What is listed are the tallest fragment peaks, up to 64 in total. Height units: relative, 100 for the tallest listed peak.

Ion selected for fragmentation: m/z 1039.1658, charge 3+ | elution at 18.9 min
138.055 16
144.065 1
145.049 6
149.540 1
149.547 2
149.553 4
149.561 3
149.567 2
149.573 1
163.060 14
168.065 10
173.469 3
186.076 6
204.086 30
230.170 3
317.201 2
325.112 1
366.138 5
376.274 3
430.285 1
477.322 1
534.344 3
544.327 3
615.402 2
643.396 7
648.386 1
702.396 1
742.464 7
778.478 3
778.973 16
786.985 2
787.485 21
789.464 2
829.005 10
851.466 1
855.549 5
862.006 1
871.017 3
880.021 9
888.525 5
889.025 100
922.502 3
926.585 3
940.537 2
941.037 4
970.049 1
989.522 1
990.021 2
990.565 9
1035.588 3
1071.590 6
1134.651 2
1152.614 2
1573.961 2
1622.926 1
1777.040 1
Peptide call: (+229.16)-SLNVVLAN(+1540.53)GTK(+229.16) selected as M+1 (prob. 90%)
PTMs: a TMT 6/10/11-plex tag on the N-terminus, an N-glycan of composition HexNAc2Hex7 on N8 and a TMT 6/10/11-plex tag on K11
Chemical formula: C122[13C]8H222N18[15N]2O65
Bonds covered: 10 of 10
Measured neutral mass: 3114.476 Da (M+1 peak)
Interpreted peaks:
138.055 16 oxonium HexNAc fragment
144.065 1 oxonium HexNAc fragment
145.049 6 none
149.540 1 none
149.547 2 none
149.553 4 none
149.561 3 none
149.567 2 none
149.573 1 none
163.060 14 none
168.065 10 oxonium HexNAc-2H2O
173.469 3 none
186.076 6 oxonium HexNAc-H2O
204.086 30 oxonium HexNAc
230.170 3 cleaved tag
317.201 2 b1
325.112 1 none
366.138 5 oxonium HexHexNAc
376.274 3 y1
430.285 1 b2
477.322 1 y2
534.344 3 y3
544.327 3 b3
615.402 2 a4
643.396 7 b4
648.386 1 y4
702.396 1 y5-NH3
742.464 7 b5
778.478 3 none
778.973 16 none
786.985 2 none
787.485 21 Y0++
789.464 2 none
829.005 10 none
851.466 1 none
855.549 5 b6
862.006 1 none
871.017 3 none
880.021 9 none
888.525 5 none
889.025 100 Y1++
922.502 3 none
926.585 3 b7
940.537 2 none
941.037 4 none
970.049 1 none
989.522 1 none
990.021 2 none
990.565 9 Y2++
1035.588 3 none
1071.590 6 Y3++
1134.651 2 none
1152.614 2 Y4++
1573.961 2 Y0
1622.926 1 none
1777.040 1 Y1

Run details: Biological source: Thermochaetoides thermophila. Experimental condition: strain: CGMCC 3.17990; material: mycelium; medium: CCM medium; time: 3 days growth; temperature: 30, 50 and 55 °C mixed in one TMT set; fraction: 2. The proteins underwent trypsin digestion. For these measurements the instrument was Q Exactive Plus and fragmentation was done by HCD.